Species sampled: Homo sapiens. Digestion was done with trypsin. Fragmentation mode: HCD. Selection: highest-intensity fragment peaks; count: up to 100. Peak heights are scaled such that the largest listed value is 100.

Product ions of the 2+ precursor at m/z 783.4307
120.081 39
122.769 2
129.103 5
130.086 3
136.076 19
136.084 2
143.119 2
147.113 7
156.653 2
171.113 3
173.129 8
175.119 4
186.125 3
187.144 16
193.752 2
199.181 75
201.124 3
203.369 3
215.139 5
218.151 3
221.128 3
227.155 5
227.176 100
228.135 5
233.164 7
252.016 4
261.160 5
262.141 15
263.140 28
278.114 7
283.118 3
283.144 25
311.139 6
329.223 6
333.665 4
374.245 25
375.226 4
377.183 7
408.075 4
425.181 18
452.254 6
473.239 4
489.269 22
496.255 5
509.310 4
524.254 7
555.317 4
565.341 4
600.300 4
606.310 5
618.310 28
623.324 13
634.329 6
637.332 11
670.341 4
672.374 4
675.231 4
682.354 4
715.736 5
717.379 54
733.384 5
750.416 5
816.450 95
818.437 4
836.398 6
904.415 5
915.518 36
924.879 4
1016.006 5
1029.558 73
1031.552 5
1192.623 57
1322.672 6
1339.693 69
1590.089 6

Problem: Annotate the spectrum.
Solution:
F immonium 120.081
y1-H2O 129.103
y1-NH3 130.086
Y immonium 136.076
y1 147.113
a2 199.181
b2 227.176
NL internal 228.135
LF-CO internal 233.164
LF internal 261.160
y2 262.141
YN internal 278.114
FY-CO internal 283.144
FY internal 311.139
b3 374.245
y3 375.226
YNV internal 377.183
FYN internal 425.181
y4 489.269
FYNV internal 524.254
y5-H2O 600.300
y5 618.310
b5-NH3 634.329
y6 717.379
b6 750.416
y7 816.450
y8 915.518
y9 1029.558
y10 1192.623
y11-NH3 1322.672
y11 1339.693

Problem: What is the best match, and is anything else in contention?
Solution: ILFYNVVVENLDK
Certainty: confident, 99%
Lower-ranked matches: none found

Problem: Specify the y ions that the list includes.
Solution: y1, y2, y3, y4, y5, y6, y7, y8, y9, y10 and y11.

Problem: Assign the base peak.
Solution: The peak at m/z 227.176 is assigned to b2, which represents the first 2 residues (IL), charge 1+.

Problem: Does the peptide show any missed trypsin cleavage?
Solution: None.

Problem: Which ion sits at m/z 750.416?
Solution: m/z 750.416: b6, the first 6 residues (ILFYNV), charge 1+.